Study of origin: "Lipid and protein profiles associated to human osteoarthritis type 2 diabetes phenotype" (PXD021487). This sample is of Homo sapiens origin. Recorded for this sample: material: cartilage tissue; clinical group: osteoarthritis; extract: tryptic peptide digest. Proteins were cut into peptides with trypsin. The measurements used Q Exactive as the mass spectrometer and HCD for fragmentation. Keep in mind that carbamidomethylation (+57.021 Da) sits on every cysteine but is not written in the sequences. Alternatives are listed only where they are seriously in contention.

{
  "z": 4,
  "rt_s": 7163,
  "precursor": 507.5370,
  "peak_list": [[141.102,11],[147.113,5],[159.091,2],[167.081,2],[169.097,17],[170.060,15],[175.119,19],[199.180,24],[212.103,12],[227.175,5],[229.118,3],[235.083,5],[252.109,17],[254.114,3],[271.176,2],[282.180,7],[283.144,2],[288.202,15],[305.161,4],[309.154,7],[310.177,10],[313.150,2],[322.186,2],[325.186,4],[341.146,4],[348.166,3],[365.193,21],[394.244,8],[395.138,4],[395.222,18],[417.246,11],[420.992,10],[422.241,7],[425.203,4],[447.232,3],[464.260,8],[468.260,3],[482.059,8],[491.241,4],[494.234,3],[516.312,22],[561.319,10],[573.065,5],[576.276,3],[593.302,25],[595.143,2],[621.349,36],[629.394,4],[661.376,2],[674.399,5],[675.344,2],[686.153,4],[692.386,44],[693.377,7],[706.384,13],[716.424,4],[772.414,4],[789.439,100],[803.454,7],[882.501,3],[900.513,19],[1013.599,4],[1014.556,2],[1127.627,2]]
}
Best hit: NHLVEIPPNLPSSLVELR, near certain
Calculated monoisotopic mass: 2026.1211 Da
Precursor error: -1.1 ppm
Backbone bonds with an ion: 13 of 17
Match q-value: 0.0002
Taxon: Homo sapiens
Neutral mass: 2026.119 Da
Order taken from the database: N1-H2, P7-N9, P11-S12
Annotated peaks: 175.119 [y1], 235.083 [b2-NH3], 252.109 [b2], 271.176 [y2-NH3], 288.202 [y2], 309.154 [internal PPN], 325.186 [internal PNL], 348.166 [b3-NH3], 365.193 [b3], 417.246 [y3], 422.241 [internal IPPN], 447.232 [b4-NH3], 464.260 [b4], 516.312 [y4], 576.276 [b5-NH3], 593.302 [b5], 629.394 [y5], 661.376 [y12 2+], 706.384 [b6], 716.424 [y6], 900.513 [y8], 1013.599 [y9], 1127.627 [b10]